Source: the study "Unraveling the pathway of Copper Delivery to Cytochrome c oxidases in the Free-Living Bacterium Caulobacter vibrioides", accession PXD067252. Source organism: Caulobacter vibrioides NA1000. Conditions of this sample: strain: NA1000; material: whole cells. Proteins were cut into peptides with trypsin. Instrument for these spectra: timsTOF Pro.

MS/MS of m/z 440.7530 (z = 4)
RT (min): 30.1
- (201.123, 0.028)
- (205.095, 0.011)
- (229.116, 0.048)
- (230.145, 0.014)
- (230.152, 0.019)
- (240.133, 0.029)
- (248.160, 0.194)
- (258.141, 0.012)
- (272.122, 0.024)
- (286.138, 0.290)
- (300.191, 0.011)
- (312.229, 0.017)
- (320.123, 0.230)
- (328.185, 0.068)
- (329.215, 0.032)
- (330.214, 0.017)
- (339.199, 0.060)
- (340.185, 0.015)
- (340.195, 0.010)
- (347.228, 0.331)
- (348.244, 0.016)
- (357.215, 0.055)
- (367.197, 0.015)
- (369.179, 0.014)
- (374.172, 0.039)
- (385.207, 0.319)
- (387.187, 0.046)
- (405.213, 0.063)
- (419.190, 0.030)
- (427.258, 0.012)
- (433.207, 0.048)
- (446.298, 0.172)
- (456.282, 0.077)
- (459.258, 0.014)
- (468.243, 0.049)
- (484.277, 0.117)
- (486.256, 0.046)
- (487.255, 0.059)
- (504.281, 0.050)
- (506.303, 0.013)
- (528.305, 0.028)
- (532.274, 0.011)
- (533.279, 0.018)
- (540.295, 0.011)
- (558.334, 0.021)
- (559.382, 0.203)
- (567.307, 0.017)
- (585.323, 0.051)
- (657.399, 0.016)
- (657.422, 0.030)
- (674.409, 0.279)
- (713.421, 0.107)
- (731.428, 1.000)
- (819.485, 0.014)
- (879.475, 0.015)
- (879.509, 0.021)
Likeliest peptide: YDILPTTSGGVPLVVTK 0.90
Modified residues: none
Calculated mass: 1758.9768 Da
Error: +3.5 ppm
Explained intensity: 25%
Backbone bonds with an ion: 4 of 16
Protein: Conserved hypothetical membrane protein (CCNA_02921, A0A0H3CBS8)
Measured neutral mass: 1758.983 Da
Residues the ladder does not order: Y1-P12, T16-K17
Annotated peaks: y_2 = 248.160, y_3 = 347.228, y_4 = 446.298, y_5 = 559.382, y_2-H2O = 230.152, y_3-H2O = 329.215, b_3-H2O = 374.172, b_4-H2O = 487.255, internal VVT = 300.191, internal LVV = 312.229, internal PTTS = 387.187